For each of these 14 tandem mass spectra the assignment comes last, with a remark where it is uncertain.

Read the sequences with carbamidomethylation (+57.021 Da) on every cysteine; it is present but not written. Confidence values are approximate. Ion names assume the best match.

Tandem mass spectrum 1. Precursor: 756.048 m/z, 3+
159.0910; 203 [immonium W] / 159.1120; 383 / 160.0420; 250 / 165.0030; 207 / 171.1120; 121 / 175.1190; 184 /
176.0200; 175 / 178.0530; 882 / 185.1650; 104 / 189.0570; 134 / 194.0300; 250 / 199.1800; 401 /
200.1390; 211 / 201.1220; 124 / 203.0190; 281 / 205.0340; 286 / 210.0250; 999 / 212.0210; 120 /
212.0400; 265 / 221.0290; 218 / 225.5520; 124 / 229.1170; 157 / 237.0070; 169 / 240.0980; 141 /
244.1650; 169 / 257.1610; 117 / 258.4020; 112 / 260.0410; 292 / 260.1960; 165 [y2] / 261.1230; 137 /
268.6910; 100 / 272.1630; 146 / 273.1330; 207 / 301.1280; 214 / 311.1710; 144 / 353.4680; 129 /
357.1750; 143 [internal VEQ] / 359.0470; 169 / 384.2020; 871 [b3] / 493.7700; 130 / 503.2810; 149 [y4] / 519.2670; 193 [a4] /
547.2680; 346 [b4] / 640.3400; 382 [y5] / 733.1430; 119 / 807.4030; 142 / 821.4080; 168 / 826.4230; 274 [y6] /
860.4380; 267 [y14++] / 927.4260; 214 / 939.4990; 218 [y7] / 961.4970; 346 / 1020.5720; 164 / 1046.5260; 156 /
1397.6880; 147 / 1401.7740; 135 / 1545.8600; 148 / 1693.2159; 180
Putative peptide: FVHYPPETVEQLWHENLK
Probability correct: 90%
Intensity explained: 24%

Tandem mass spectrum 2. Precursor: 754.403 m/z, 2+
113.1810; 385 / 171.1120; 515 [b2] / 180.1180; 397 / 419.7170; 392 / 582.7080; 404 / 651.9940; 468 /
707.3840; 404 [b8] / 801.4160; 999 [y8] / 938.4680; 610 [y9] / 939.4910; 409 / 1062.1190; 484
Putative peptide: AVAASAVHPASEGGKR
Probability correct: 60%
Competing matches: another sequence or form (40%)

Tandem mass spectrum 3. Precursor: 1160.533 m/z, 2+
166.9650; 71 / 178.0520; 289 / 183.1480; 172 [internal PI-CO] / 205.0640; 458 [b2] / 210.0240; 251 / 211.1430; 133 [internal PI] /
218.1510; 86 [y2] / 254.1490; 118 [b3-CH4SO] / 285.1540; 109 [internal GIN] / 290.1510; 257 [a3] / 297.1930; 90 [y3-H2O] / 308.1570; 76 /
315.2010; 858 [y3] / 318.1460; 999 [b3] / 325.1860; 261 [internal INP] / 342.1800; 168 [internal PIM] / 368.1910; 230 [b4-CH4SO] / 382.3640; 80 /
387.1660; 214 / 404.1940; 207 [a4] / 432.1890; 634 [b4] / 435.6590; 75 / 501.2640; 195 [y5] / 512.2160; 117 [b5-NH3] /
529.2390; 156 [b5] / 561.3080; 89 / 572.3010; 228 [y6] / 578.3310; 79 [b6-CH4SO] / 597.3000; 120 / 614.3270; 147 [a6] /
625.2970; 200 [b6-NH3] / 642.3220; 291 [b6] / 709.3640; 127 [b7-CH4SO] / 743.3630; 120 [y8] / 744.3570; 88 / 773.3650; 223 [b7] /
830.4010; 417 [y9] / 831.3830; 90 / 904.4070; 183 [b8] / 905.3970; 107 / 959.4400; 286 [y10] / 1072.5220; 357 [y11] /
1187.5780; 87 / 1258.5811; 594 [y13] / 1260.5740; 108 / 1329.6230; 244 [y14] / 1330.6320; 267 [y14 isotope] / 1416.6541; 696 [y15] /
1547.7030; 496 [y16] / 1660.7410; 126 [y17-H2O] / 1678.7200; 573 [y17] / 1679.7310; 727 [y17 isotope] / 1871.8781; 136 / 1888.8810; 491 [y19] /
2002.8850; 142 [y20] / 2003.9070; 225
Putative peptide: M[Oxidation]GINPIMMSAGELESGNAGEPAK
Probability correct: 99%
Intensity explained: 85%

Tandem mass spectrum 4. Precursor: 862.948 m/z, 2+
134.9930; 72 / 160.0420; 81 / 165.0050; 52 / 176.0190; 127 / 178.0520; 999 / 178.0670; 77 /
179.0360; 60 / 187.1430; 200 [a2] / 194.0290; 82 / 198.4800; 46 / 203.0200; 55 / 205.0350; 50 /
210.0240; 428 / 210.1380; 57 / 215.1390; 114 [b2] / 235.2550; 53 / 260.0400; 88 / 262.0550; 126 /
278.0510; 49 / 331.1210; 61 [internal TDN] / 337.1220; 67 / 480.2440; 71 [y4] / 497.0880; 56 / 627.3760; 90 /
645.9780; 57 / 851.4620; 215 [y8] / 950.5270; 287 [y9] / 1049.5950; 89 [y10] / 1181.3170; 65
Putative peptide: TLTDNMVVGVSKGFEK
Probability correct: 90%
Intensity explained: 27%

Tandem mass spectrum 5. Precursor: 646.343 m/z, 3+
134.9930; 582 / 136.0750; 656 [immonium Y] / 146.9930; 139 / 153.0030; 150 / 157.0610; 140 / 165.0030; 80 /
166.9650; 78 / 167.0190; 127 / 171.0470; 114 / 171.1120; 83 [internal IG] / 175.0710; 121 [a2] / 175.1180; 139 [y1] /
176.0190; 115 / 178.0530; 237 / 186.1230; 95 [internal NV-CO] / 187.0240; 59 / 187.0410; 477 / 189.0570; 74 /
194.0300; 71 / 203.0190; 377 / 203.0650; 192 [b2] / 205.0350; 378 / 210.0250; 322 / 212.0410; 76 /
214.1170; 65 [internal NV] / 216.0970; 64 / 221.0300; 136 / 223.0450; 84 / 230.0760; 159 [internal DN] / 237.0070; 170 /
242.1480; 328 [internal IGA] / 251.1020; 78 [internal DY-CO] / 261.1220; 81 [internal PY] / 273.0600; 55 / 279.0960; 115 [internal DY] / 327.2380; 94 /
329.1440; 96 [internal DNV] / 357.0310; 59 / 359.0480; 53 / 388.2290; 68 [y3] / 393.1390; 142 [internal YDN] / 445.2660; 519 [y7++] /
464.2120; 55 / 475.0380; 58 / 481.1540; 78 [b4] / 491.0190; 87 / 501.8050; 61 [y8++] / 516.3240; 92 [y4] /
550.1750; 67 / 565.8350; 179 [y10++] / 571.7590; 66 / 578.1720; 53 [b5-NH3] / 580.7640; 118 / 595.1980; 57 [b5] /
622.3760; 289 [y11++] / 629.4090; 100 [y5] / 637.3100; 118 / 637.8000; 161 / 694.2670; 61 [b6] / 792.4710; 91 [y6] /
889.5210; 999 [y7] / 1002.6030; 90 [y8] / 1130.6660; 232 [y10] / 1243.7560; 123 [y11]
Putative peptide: SDYDNVIGALPYLKVNR
Probability correct: 99%
Intensity explained: 52% | From protein: Large ribosomal subunit protein bL35c (RPL35, Q8VZ55)

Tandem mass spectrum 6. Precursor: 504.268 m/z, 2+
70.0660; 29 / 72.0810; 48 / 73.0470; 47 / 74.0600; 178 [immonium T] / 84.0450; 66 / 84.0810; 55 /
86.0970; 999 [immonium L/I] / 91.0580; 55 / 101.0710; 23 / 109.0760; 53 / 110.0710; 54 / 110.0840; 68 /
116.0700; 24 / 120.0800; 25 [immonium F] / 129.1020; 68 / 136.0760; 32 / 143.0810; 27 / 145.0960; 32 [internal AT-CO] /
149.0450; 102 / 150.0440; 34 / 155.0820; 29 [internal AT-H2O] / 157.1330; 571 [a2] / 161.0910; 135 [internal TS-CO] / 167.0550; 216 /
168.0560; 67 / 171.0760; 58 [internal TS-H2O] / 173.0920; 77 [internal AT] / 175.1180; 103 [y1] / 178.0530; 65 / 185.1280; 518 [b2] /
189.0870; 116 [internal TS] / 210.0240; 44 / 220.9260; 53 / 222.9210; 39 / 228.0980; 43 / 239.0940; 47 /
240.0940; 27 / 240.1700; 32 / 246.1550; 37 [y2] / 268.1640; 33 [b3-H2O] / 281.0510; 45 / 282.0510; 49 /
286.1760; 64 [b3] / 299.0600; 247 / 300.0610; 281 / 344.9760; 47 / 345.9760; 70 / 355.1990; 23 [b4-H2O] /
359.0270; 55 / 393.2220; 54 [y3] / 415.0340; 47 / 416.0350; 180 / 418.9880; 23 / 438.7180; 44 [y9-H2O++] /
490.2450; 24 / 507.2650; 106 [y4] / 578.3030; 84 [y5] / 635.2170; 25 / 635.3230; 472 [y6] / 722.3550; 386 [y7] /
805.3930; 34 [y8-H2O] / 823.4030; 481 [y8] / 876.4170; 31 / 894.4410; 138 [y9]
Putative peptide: LATSGANFAR
Probability correct: 99%
Intensity explained: 65% | From protein: Photosystem I reaction center subunit N, chloroplastic (PSAN, P49107)

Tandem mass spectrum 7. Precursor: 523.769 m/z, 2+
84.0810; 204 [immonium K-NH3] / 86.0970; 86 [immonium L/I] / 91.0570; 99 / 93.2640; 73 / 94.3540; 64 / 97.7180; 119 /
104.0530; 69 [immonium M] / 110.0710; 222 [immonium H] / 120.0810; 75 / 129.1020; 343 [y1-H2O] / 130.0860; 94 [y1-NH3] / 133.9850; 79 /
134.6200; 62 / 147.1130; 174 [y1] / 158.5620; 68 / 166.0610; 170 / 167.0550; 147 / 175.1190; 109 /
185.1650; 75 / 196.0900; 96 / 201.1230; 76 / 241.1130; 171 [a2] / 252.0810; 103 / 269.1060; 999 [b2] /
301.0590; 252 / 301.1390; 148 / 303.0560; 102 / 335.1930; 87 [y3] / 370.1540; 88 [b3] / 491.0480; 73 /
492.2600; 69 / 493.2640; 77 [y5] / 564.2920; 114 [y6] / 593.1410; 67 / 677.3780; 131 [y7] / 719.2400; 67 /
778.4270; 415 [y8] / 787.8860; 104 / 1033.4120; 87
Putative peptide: MHTLASASTK
Probability correct: 99%
Intensity explained: 58%

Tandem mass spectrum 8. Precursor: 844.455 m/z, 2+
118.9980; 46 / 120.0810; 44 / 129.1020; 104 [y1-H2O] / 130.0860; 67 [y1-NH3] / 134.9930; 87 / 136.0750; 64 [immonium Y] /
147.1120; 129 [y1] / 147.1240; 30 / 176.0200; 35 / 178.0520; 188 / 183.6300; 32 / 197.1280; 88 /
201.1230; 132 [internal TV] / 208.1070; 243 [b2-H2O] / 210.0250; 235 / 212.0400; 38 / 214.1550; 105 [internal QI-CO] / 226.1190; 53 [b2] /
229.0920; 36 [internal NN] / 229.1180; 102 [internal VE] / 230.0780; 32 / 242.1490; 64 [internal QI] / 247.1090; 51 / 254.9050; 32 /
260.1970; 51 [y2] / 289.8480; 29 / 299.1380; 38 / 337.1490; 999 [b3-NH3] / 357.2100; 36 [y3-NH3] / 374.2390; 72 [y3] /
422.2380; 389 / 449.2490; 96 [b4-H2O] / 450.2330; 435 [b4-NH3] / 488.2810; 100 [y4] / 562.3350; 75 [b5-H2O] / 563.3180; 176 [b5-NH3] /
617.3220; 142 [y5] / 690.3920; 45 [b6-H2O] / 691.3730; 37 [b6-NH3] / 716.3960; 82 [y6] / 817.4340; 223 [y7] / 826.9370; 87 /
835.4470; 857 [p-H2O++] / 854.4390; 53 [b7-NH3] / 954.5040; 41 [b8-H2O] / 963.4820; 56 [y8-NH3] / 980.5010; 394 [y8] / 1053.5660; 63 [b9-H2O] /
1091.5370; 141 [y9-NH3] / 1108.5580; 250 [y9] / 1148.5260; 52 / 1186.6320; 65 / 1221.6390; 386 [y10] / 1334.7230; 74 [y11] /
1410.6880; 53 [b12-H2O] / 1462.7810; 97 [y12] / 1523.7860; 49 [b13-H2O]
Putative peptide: QPQILQYTVENNLK
Probability correct: 99%
Intensity explained: 79%

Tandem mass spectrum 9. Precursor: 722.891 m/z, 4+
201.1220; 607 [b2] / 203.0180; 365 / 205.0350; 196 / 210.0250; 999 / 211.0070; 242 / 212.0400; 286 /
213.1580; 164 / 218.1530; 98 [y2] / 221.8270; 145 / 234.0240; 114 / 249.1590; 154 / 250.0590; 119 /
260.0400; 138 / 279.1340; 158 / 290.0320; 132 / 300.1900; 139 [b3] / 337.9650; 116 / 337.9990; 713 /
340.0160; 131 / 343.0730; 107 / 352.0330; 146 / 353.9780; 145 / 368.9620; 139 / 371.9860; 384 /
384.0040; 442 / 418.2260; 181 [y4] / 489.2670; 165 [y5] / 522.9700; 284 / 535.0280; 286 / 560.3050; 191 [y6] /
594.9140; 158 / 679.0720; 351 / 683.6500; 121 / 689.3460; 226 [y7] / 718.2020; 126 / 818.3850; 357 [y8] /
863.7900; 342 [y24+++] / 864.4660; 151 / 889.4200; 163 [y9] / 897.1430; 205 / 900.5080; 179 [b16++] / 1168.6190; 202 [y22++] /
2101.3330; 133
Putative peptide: SIVPRPPPSLKKLQEEEAAEEAAEAAK
Probability correct: 90%
Intensity explained: 28%

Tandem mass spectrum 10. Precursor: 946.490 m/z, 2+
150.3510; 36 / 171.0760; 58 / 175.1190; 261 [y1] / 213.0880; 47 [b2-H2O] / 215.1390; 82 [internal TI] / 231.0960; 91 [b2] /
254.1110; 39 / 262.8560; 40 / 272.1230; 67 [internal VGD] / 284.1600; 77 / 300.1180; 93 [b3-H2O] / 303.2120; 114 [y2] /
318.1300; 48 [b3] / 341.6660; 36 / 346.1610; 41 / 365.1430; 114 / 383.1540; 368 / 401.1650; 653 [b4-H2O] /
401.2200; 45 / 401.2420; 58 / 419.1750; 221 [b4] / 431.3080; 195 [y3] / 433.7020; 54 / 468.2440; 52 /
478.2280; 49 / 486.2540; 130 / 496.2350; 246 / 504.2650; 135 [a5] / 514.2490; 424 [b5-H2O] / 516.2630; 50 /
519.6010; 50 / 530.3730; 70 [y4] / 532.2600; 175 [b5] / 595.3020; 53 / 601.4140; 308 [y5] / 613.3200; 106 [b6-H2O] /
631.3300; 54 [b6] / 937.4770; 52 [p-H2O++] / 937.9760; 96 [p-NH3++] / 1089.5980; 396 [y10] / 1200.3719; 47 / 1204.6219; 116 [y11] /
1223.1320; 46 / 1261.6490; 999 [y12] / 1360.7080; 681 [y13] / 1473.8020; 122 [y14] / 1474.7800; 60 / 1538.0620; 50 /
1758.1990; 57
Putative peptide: ETSTIVGDGSTQDAVKKR
Probability correct: 99%
Intensity explained: 75% | From protein: Chaperonin 60 subunit beta 1, chloroplastic (CPN60B1, P21240)

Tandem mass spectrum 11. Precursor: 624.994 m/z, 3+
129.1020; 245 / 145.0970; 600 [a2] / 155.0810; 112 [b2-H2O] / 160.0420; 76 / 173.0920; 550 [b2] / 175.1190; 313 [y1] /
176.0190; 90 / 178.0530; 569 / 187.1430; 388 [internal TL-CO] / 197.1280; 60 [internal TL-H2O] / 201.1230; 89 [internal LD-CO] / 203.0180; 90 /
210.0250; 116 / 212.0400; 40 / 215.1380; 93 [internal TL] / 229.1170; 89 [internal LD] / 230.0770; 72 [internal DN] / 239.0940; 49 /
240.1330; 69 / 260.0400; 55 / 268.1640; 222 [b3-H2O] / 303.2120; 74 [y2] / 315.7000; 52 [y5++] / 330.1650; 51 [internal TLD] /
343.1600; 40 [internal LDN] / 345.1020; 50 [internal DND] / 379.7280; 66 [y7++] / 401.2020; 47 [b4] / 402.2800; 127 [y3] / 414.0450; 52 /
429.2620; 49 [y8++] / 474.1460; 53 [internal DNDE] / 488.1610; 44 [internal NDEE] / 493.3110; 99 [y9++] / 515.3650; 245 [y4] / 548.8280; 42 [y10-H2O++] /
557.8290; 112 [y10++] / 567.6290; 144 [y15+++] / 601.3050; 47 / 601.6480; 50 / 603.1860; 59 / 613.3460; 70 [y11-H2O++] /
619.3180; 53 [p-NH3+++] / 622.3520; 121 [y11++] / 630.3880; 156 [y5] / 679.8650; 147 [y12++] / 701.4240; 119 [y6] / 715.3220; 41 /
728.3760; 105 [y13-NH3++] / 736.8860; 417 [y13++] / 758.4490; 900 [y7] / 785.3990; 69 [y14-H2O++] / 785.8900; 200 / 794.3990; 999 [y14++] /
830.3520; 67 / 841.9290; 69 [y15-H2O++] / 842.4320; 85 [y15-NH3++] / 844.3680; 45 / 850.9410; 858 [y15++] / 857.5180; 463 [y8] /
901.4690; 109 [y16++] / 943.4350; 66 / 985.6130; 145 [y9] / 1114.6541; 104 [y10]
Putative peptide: ATLDNDEEKVGADIVKR
Probability correct: 99%
Intensity explained: 81% | From protein: Chaperonin 60 subunit beta 1, chloroplastic (CPN60B1, P21240)

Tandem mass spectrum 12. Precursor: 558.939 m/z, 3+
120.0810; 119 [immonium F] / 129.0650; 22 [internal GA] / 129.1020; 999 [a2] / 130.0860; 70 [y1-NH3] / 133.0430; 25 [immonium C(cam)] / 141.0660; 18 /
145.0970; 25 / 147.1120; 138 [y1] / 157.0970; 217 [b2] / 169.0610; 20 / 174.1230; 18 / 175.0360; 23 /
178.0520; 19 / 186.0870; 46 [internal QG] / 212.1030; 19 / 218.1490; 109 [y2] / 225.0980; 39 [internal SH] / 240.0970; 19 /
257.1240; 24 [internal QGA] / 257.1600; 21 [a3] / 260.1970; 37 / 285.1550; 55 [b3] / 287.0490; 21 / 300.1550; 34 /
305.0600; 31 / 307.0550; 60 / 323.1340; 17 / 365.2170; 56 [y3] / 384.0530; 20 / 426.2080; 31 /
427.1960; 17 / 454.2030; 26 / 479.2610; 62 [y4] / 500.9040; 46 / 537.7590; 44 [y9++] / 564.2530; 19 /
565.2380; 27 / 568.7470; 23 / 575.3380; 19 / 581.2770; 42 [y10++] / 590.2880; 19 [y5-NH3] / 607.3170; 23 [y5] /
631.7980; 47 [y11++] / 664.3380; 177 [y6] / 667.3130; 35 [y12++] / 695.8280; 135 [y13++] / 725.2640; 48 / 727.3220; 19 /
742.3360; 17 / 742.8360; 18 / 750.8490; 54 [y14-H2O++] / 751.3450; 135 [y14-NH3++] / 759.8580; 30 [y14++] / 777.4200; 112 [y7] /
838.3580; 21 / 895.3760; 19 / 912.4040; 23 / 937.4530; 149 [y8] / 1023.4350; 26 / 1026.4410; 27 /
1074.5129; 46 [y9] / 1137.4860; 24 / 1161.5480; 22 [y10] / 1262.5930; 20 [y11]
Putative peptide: GVQGATSHCLGQNFAK
Probability correct: 99%
Intensity explained: 79%

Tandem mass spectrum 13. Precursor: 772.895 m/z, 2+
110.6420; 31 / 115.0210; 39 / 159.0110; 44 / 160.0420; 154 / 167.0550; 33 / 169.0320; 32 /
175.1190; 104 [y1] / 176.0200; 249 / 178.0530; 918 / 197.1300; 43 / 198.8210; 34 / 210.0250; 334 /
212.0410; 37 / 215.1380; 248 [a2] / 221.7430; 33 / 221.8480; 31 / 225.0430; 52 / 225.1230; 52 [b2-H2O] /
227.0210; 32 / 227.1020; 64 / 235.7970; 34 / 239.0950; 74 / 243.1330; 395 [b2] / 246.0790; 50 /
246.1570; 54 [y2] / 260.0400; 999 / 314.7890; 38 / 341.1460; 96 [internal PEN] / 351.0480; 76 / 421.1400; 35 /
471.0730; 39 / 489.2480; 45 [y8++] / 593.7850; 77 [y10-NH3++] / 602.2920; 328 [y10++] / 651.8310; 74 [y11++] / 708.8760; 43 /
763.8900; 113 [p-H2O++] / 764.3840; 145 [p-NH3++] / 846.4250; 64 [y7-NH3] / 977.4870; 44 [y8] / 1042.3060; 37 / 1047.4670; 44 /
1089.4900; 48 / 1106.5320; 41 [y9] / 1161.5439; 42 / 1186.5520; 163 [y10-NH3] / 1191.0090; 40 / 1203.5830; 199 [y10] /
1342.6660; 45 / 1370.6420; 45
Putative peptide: EIVPENPNSYRAR
Probability correct: 99%
Intensity explained: 37%

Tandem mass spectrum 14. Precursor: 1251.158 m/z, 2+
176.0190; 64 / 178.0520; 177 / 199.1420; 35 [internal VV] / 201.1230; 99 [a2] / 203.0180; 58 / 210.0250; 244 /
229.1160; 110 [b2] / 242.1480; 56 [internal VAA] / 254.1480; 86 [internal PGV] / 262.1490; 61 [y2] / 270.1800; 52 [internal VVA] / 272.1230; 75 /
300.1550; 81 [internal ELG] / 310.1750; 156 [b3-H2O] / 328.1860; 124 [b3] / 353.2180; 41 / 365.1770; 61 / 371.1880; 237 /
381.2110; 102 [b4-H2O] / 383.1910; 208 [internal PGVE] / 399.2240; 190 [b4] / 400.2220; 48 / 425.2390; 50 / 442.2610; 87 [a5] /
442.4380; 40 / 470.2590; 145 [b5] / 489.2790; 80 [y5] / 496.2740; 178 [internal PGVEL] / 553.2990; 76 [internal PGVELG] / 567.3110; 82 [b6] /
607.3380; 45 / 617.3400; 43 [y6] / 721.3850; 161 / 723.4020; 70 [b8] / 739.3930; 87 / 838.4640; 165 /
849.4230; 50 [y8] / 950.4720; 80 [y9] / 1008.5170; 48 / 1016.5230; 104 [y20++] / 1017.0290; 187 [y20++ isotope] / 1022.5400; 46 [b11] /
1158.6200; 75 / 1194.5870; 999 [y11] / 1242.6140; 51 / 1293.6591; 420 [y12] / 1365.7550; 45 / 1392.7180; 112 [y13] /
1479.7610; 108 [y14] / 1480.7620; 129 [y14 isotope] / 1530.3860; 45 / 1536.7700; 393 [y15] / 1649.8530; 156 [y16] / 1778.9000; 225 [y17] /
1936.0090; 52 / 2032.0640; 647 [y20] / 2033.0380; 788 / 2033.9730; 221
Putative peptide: EVVAAPGVELGSVVPFTTMQGAVSR
Probability correct: 99%
Intensity explained: 67%

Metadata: Source organism: Arabidopsis thaliana. Proteolysis was carried out with trypsin. MS/MS acquired on Q Exactive.